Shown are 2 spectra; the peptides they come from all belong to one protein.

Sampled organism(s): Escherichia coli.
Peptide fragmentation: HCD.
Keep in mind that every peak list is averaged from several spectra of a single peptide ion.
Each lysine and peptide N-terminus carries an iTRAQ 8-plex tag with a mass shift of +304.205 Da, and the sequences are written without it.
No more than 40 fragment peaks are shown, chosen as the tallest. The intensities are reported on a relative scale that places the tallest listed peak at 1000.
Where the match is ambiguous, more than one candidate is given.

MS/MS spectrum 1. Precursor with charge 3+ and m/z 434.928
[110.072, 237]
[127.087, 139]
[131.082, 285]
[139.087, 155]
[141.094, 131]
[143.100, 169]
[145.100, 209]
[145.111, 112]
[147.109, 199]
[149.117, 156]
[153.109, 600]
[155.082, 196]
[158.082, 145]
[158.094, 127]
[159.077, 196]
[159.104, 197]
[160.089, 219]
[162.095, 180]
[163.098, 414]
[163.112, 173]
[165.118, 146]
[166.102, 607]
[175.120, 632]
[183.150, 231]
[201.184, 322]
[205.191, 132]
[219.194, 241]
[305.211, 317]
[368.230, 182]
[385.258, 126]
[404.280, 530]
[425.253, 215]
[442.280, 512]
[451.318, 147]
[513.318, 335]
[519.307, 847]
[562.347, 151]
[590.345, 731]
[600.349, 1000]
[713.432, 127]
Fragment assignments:
m/z 175.120: y_1 +R
m/z 385.258: y_3 +PI
m/z 442.280: y_4 +G
m/z 513.318: y_5 +A
m/z 600.349: y_6 +S
m/z 713.432: y_7 +I
m/z 404.280: b_1 +V
m/z 519.307: b_2 +N[Deamidated]
m/z 590.345: b_3 +A
m/z 158.094: y_1-NH3
m/z 368.230: y_3-NH3
m/z 425.253: y_4-NH3
m/z 562.347: a_3
m/z 127.087: internal GP-CO
m/z 131.082: internal SA-CO
m/z 155.082: internal GP
m/z 159.077: internal SA
m/z 305.211: tag ion
Ranking:
#1 VN[Deamidated]AISAGPIR, probability 0.99

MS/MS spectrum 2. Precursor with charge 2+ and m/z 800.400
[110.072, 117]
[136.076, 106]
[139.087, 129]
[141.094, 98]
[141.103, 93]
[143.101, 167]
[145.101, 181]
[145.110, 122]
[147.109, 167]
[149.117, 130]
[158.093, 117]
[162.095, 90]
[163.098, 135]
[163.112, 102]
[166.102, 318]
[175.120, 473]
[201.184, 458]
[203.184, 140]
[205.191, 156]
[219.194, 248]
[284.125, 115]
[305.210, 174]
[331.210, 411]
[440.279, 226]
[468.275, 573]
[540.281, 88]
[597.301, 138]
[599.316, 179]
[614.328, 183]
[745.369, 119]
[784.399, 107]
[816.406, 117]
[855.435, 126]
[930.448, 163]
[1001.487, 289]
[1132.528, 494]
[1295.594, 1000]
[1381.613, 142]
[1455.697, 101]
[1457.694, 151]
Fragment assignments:
m/z 175.120: y_1 +R
m/z 331.210: y_3 +GV
m/z 614.328: y_6 +GPE
m/z 745.369: y_7 +M
m/z 816.406: y_8 +A
m/z 930.448: y_9 +N
m/z 1001.487: y_10 +A
m/z 1132.528: y_11 +M
m/z 468.275: b_1 +Y
m/z 599.316: b_2 +M
m/z 784.399: b_4 +AN
m/z 855.435: b_5 +A
m/z 158.093: y_1-NH3
m/z 540.281: y_5-NH3
m/z 597.301: y_6-NH3
m/z 440.279: a_1
m/z 284.125: internal GPE
m/z 136.076: immonium Y
m/z 305.210: tag ion
Ranking:
#1 YMANAMGPEGVR, probability 0.99

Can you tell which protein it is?
Enoyl-[acyl-carrier-protein] reductase [NADH] FabI (fabI, P0AEK4).

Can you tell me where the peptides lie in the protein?
YMANAMGPEGVR (172-183), VNAISAGPIR (184-193).

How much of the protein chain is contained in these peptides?
Covered: 22 of 262 residues = 8%.